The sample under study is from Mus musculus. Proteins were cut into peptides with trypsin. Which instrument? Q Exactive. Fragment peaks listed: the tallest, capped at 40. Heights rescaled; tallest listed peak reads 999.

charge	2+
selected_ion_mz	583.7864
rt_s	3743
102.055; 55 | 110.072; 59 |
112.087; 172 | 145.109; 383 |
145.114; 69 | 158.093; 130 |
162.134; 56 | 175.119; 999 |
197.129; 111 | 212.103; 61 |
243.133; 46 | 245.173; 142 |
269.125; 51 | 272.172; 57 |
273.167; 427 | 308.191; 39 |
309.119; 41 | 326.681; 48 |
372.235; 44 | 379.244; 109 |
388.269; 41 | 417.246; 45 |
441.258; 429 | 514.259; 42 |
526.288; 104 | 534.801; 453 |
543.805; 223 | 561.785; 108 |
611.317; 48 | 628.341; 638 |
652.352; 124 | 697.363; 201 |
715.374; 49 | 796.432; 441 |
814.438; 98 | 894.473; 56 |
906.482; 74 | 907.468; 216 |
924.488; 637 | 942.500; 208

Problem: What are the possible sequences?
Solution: [+144.1021]-QVS[+79.9663]PNLER
Chance of being right: 0.99

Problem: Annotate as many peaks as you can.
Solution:
175.119  y1+
417.246  y3+
628.341  y5+
273.167  b1+
372.235  b2+
158.093  y1-NH3+
514.259  y4-NH3+
611.317  y5-NH3+
697.363  y6-H3PO4+
796.432  y7-H3PO4+
441.258  b3-H3PO4+
652.352  b5-H3PO4+
894.473  b7-H3PO4+
245.173  a1+
534.801  precursor-H3PO4++
212.103  internal PN
243.133  internal LE
102.055  immonium E
112.087  immonium R-NH3
145.109  intact tag

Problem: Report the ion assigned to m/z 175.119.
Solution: The peak at m/z 175.119 is assigned to y1+, which represents the last residue (R), charge 1+.

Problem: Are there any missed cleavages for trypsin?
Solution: There are none.

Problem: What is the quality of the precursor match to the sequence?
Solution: From the calculated m/z, 583.7880, an error of -2.7 ppm follows.

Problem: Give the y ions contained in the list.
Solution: y1, y3 and y5.